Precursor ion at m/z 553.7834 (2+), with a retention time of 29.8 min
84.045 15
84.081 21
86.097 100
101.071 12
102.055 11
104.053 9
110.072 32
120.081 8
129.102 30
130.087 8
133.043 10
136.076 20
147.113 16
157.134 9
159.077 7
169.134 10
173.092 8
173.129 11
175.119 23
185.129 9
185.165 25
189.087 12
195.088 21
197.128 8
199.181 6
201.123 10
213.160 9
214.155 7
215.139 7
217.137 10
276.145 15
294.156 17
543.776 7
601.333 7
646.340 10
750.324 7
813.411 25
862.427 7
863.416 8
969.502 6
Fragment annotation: 175.119 [y1]; 601.333 [y5]; 813.411 [y7]; 969.502 [y9]; 195.088 [b2]; 294.156 [b3]; 276.145 [b3-H2O]; 169.134 [VP-CO internal]; 197.128 [VP internal]; 215.139 [TL internal]; 86.097 [Imm-L/I]; 110.072 [Imm-H]
Peptide call: HGVPDTLPDR
Reliability: 99%
Lower-ranked matches: none found
Theoretical neutral mass: 1105.5516 Da; Precursor mass error: +0.6 ppm; Share of listed intensity explained: 46%; Bond coverage: 5 of 9; From protein: Phospholipase B-like (GL50803_0017277, A8B5H1); Taxon: Giardia intestinalis; Neutral mass: 1105.552 Da; Order not fixed by the main ion series: P4-D5, T6-D9

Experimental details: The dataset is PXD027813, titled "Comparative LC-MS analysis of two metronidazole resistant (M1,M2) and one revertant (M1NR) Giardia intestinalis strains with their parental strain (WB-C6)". Origin (species): Giardia lamblia ATCC 50803. For digestion, trypsin was used. Fragmentation: HCD; instrument: Q Exactive Plus.